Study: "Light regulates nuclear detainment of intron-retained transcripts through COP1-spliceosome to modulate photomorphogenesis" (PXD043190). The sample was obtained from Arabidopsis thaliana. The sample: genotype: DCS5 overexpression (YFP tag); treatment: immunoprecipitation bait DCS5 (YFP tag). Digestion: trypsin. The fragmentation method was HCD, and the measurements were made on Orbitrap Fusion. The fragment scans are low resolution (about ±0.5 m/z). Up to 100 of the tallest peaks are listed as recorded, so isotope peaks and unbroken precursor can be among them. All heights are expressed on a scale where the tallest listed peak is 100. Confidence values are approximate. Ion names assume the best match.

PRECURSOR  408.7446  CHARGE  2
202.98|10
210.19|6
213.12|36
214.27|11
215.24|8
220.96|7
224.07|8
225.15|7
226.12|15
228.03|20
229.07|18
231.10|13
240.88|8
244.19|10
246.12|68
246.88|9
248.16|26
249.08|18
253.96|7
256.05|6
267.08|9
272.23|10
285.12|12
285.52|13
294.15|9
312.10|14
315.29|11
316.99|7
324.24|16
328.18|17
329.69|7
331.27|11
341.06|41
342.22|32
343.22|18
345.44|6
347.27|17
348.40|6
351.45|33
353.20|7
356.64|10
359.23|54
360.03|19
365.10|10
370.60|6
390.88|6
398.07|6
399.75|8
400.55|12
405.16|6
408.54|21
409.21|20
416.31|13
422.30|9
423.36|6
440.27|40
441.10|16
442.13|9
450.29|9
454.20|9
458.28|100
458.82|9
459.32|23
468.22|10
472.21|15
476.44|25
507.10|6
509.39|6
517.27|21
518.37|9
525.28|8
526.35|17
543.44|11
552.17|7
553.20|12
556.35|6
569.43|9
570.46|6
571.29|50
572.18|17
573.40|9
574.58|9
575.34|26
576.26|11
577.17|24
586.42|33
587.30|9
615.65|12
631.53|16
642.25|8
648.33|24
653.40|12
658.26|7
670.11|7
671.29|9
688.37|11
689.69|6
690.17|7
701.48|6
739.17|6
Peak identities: 202.98 a2; 213.12 b2-H2O; 231.10 b2; 246.12 y2; 341.06 b3-H2O; 351.45 y6++; 359.23 y3; 360.03 y3 isotope; 399.75 prec-H2O++; 458.28 y4; 569.43 y5-NH3; 571.29 b5; 572.18 b5 isotope; 586.42 y5; 587.30 y5 isotope; 701.48 y6
Proposed sequence: DDKVIVK (0.98)
Modified residues: none
Chemical formula: C36H65N9O12
Precursor error: -0.8 ppm
Share of listed intensity explained: 33%
Order not shown by the fragments: V6-K7